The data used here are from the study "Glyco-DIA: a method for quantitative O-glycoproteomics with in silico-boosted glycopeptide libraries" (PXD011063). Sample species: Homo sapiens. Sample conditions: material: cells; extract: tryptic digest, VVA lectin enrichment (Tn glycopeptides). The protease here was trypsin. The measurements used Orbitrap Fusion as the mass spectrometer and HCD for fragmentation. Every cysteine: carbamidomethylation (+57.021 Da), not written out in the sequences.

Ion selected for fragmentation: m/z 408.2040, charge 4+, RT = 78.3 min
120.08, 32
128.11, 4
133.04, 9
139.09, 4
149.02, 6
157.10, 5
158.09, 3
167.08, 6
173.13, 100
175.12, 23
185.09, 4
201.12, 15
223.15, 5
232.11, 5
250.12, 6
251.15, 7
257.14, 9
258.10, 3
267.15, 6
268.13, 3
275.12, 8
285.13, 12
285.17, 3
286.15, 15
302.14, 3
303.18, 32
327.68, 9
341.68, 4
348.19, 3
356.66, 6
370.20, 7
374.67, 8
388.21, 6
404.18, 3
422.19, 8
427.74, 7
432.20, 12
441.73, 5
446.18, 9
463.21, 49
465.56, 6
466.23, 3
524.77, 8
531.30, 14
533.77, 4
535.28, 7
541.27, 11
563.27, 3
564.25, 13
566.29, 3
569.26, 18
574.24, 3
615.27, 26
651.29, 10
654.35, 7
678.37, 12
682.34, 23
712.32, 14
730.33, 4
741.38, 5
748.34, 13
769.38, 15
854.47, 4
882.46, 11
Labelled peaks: 175.12 y1, 303.18 y2, 463.21 y3, 232.11 y3^2+, 564.25 y4, 651.29 y5, 748.34 y6, 374.67 y6^2+, 201.12 b2, 348.19 b3, 769.38 b6, 882.46 b7, 441.73 b7^2+, 533.77 b9^2+, 158.09 y1-17, 285.17 y2-18, 286.15 y2-17, 446.18 y3-17, 730.33 y6-18, 524.77 b9-18^2+, 173.13 a2, 741.38 a6, 854.47 a7, 157.10 internal-PS-28, 167.08 internal-PS-18, 185.09 internal-PS, 223.15 internal-HI-28, 251.15 internal-HI, 257.14 internal-FH-28, 275.12 internal-HH, 285.13 internal-FH, 388.21 internal-HHI, 422.19 internal-FHH, 432.20 internal-FFH, 535.28 internal-FHHI, 569.26 internal-FFHH, 120.08 imm(F), 133.04 imm(C(cam))
Plausible peptides:
1. SLFFHHIPSTCQR (0.99)
Mods: only the fixed ones
Backbone bonds with an ion: 9 of 12
Organism: Homo sapiens
Neutral mass: 1628.787 Da
Residues the ladder does not order: S1-L2, F4-H6